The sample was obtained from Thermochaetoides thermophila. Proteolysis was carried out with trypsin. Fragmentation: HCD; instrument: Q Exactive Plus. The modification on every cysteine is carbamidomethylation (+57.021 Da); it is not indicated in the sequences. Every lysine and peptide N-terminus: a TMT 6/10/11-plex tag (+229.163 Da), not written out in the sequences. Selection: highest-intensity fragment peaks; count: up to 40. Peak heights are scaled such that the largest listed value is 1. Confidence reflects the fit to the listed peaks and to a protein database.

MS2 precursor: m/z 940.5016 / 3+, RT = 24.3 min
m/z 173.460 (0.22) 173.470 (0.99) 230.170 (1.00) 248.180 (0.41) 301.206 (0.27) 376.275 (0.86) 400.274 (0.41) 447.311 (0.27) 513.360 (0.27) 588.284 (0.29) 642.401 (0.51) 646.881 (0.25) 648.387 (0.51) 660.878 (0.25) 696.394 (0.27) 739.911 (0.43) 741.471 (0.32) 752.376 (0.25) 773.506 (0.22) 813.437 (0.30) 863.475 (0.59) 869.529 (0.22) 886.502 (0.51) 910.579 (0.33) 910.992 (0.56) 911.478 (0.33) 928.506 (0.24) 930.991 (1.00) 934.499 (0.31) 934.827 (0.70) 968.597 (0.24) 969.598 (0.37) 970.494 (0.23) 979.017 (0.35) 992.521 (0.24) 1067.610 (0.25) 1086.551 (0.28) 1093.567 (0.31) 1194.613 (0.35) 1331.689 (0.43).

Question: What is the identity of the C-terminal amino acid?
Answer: It is lysine (K).

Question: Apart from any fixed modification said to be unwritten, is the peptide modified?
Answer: No reportable modification.

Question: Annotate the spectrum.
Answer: tag ion 230.17 | y1 376.28 | p-NH3^3+ 934.83 | y6 863.48 | y4 648.39 | b12^2+ 739.91 | b16^2+ 979.02 | y9 1194.61 | p-H2O^3+ 934.50 | y8 1093.57 | b13^2+ 813.44 | b3 588.28 | b18^2+ 1086.55 | b11^2+ 696.39 | b7 1067.61 | b10^2+ 660.88 | y7 992.52 | b16-NH3^2+ 970.49

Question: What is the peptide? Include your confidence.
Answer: DQDRLPLPGVASFTTESQGSQK
P(correct): 99%